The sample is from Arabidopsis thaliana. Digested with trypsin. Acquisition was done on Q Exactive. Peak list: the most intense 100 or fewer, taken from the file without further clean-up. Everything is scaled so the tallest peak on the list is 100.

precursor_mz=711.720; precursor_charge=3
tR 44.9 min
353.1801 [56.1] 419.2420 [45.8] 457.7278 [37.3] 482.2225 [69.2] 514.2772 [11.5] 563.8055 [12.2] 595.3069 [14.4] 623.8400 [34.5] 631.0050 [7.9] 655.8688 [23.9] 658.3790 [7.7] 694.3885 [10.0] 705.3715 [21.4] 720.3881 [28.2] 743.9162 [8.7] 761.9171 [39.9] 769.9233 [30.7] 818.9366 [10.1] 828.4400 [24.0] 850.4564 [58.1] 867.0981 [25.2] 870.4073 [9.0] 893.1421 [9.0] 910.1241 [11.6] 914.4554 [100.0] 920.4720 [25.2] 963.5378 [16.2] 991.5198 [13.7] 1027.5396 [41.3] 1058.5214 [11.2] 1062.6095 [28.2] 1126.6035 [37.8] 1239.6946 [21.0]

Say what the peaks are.
* 353.1801 = b3
* 457.7278 = y7 2+
* 482.2225 = b4
* 514.2772 = y8 2+
* 563.8055 = y9 2+
* 595.3069 = b5
* 655.8688 = y11 2+
* 694.3885 = b6
* 720.3881 = y12 2+
* 769.9233 = y13 2+
* 850.4564 = y7-CH4SO
* 914.4554 = y7
* 963.5378 = y8-CH4SO
* 1027.5396 = y8
* 1062.6095 = y9-CH4SO
* 1126.6035 = y9
* 1239.6946 = y10

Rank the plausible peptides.
1. [Gln->pyro-Glu]-QIQELVEAIVLPM[Oxidation]THKER [99%]

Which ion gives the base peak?
Ion: y7. m/z: 914.4554. Corresponds to the last 7 residues (PMTHKER), charge 1+.

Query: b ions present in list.
b3, b4, b5 and b6.

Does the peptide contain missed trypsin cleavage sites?
1; cleavage was missed after K16.